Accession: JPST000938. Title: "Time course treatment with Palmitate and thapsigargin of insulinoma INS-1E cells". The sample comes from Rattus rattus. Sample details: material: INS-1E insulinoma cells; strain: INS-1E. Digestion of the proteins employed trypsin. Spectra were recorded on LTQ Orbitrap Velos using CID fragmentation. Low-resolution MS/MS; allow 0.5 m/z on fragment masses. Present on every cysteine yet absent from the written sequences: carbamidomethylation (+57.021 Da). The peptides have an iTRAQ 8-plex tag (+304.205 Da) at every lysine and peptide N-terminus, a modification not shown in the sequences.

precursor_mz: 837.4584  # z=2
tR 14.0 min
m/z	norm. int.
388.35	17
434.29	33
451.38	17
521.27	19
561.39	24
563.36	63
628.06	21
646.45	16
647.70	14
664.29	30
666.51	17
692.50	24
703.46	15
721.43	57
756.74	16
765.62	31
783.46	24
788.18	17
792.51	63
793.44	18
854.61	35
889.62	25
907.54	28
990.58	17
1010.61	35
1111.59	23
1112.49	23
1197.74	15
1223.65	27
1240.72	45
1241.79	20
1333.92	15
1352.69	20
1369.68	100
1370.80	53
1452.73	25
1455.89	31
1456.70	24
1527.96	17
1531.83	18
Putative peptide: EETGVSTSQK - firm, 99%
Chemical formula: C56[13C]14H120N18[15N]2O26; Monoisotopic mass: 1672.9093 Da; Precursor mass error: -4.2 ppm; Intensity explained: 44%; Residues the ladder does not order: S8-Q9
Peak assignments:
434.29 → b1
451.38 → y1
561.39 → y2-H2O
563.36 → b2
646.45 → b3-H2O
664.29 → b3
666.51 → y3
703.46 → b4-H2O
721.43 → b4
854.61 → y5
907.54 → b6
990.58 → b7-H2O
1010.61 → y7
1111.59 → y8
1223.65 → b9
1240.72 → y9
1241.79 → y9 M+1